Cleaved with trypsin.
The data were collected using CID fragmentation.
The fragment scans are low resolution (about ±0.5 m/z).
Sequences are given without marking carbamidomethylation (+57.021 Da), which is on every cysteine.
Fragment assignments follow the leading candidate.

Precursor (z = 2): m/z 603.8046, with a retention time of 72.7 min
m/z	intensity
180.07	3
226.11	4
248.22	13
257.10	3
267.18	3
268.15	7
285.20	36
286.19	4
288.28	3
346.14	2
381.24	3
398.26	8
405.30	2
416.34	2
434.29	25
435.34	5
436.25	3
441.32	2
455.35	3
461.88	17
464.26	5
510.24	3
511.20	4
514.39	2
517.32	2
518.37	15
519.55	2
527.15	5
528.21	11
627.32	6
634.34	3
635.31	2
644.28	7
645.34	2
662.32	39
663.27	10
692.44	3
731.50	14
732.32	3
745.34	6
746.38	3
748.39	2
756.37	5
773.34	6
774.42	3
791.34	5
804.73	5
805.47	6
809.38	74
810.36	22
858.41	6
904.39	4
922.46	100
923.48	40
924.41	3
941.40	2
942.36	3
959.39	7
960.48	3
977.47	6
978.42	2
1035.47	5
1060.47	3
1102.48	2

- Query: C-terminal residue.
  Lysine, written K.

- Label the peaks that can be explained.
  * 248.22 = y2 +TK
* 434.29 = y4 +GE
* 662.32 = y6 +VE
* 809.38 = y7 +M[+15.9949]
* 922.46 = y8 +L
* 461.88 = y8++
* 1035.47 = y9 +L
* 518.37 = y9++
* 285.20 = b3 +NGL
* 398.26 = b4 +L
* 773.34 = b7 +M[+15.9949]VE
* 959.39 = b9 +GE
* 1060.47 = b10 +T
* 791.34 = y7-H2O
* 904.39 = y8-H2O
* 267.18 = b3-H2O
* 268.15 = b3-NH3
* 381.24 = b4-NH3
* 528.21 = b5-NH3
* 627.32 = b6-NH3
* 756.37 = b7-NH3
* 941.40 = b9-H2O
* 942.36 = b9-NH3
* 257.10 = a3
* 517.32 = a5
* 435.34 = y4 isotope
* 663.27 = y6 isotope
* 774.42 = b7 isotope
* 810.36 = y7 isotope
* 923.48 = y8 isotope
* 960.48 = b9 isotope

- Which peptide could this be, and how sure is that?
  NGLLM[+15.9949]VEGETK (almost certain)

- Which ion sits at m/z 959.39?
  It is b9 at m/z 959.39: the first 9 residues (NGLLMVEGE), charge 1+.